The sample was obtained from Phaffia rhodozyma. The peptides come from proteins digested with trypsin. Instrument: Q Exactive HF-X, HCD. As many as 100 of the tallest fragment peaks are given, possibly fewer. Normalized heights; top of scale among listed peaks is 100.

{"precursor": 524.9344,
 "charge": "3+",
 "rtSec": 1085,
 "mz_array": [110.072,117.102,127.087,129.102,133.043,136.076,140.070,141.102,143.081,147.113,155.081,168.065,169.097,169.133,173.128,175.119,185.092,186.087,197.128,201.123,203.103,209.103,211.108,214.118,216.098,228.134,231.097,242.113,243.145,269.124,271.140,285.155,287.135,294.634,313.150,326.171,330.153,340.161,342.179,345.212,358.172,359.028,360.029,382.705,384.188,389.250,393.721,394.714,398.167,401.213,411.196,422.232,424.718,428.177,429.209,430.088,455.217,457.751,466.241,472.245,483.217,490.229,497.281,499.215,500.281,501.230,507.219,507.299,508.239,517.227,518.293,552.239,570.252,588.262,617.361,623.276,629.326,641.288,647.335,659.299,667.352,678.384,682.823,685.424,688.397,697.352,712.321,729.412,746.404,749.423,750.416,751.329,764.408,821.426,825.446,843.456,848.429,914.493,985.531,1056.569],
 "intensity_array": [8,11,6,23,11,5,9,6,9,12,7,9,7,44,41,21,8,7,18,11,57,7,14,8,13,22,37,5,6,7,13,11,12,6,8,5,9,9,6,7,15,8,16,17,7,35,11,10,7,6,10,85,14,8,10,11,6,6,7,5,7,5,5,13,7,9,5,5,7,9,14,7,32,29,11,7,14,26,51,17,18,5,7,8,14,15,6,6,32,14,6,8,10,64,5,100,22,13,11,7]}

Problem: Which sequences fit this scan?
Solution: TESGAAAAAPVEEK(gg)K (very strong, 99%)

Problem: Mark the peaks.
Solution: y1-H2O+ (129.102) | internal AP-CO (141.102) | internal AA (143.081) | y1+ (147.113) | internal AP (169.097) | internal PV-CO (169.133) | internal PV (197.128) | a2+ (203.103) | internal AAA (214.118) | internal SGA (216.098) | b2+ (231.097) | internal GAAA (271.140) | internal AAAA (285.155) | internal SGAA (287.135) | internal PVE (326.171) | y2+ (389.250) | y6++ (422.232) | b5-H2O+ (428.177) | internal PVEE (455.217) | y7++ (457.751) | internal EEK(gg)-H2O (483.217) | b6-H2O+ (499.215) | y3-H2O+ (500.281) | internal EEK(gg) (501.230) | b6+ (517.227) | y3+ (518.293) | b7-H2O+ (570.252) | b7+ (588.262) | y4-H2O+ (629.326) | b8-H2O+ (641.288) | y4+ (647.335) | b8+ (659.299) | internal PVEEK(gg) (697.352) | b9-H2O+ (712.321) | y5+ (746.404) | y6-H2O+ (825.446) | y6+ (843.456) | y7+ (914.493) | y8+ (985.531) | y9+ (1056.569)

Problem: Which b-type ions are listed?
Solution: b2, b6, b7 and b8.

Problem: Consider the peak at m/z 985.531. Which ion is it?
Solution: Identity of m/z 985.531: y8+ - the last 8 residues (AAPVEEKK), charge 1+.